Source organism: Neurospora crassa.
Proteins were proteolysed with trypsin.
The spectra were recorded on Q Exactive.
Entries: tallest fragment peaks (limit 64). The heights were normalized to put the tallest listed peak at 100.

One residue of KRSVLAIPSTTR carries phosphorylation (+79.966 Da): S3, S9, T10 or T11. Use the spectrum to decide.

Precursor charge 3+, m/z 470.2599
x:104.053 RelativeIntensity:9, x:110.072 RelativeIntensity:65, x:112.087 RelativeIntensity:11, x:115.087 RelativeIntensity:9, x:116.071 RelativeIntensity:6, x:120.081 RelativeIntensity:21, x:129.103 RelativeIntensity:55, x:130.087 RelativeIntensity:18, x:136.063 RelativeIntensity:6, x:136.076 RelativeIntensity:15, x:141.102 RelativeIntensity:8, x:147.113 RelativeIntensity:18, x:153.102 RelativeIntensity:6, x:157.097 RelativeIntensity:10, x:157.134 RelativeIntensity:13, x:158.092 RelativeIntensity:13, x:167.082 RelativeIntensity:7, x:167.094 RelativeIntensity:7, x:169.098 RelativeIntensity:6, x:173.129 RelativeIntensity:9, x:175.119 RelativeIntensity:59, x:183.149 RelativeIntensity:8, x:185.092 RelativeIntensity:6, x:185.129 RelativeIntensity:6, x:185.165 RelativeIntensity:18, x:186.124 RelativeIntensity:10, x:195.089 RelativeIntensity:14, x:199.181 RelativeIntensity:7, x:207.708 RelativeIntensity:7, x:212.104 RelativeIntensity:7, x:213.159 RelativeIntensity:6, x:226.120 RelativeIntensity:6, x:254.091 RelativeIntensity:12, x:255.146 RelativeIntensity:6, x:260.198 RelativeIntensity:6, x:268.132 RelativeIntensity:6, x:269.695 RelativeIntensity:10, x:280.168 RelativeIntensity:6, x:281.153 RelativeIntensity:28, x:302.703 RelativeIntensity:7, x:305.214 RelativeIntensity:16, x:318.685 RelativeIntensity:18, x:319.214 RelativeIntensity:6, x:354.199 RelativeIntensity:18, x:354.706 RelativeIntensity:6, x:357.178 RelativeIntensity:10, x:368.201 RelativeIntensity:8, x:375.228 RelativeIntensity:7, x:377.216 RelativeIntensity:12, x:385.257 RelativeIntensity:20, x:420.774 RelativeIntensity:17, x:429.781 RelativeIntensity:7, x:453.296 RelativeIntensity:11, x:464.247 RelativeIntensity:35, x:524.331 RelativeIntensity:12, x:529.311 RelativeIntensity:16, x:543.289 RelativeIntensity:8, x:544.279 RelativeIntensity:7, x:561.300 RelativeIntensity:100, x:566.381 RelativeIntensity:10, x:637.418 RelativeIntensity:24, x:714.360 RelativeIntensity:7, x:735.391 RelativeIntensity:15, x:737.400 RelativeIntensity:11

The modification must be on S3, not on S9, to fit y5++ at 281.153, y4 at 464.247 and y5 at 561.300. What is seen for y5++ at 281.153, y4 at 464.247 and y5 at 561.300 fits S3 and does not fit T10. Putting the modification on S3 matches y5++ at 281.153, y4 at 464.247 and y5 at 561.300; putting it on T11 does not. The residue carrying it is S3: KRS(+79.97)VLAIPSTTR.

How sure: 99%
Matched peaks: 561.300 = y5, 175.119 = y1, 464.247 = y4, 281.153 = y5++, 637.418 = b6-H3PO4, 735.391 = b6, 158.092 = y1-NH3, 377.216 = y3, 112.087 = imm(R-NH3), 453.296 = b4-H3PO4, 566.381 = b5-H3PO4, 543.289 = y5-H2O, 368.201 = b6++, 544.279 = y5-NH3, 319.214 = b6-H3PO4++